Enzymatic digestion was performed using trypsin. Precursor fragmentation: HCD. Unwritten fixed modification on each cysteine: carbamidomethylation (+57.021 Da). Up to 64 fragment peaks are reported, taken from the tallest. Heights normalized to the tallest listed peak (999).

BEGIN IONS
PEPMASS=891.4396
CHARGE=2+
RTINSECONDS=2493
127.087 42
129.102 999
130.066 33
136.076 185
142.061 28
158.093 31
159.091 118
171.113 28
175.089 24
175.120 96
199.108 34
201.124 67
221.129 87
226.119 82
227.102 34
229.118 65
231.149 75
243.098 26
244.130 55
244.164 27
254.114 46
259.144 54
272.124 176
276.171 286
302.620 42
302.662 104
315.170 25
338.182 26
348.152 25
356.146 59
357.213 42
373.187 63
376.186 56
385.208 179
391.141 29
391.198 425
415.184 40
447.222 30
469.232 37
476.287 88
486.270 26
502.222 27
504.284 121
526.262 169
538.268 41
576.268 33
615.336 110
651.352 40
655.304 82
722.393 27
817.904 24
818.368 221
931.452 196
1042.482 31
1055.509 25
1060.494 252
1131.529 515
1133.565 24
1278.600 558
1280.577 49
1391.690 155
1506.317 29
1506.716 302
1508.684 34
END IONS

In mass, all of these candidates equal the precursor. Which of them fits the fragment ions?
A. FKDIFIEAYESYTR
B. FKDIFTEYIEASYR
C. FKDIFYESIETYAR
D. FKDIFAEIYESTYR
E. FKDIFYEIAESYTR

D; FKDIFAEIYESTYR. The b and y ion matches total 13 for A, 11 for B, 10 for C, 17 for D and 12 for E.

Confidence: 0.99
Matched peaks: 1278.600 [y10]; 1131.529 [y9]; 391.198 [b3]; 1506.716 [y12]; 276.171 [b2]; 1060.494 [y8]; 818.368 [y6]; 931.452 [y7]; 136.076 [Y immonium]; 526.262 [y4]; 1391.690 [y11]; 504.284 [b4]; 175.120 [y1]; 476.287 [a4]; 655.304 [y5]; 201.124 [internal DI-28]; 229.118 [internal DI]; 373.187 [b3-18]; 376.186 [internal DIF]; 244.130 [internal KD]; 259.144 [b2-17]; 357.213 [internal KDI]; 651.352 [b5]; 1042.482 [y8-18]; 158.093 [y1-17]; 447.222 [internal DIFA]; 722.393 [b6]; 338.182 [y2]; 486.270 [b4-18]; 817.904 [y13^2]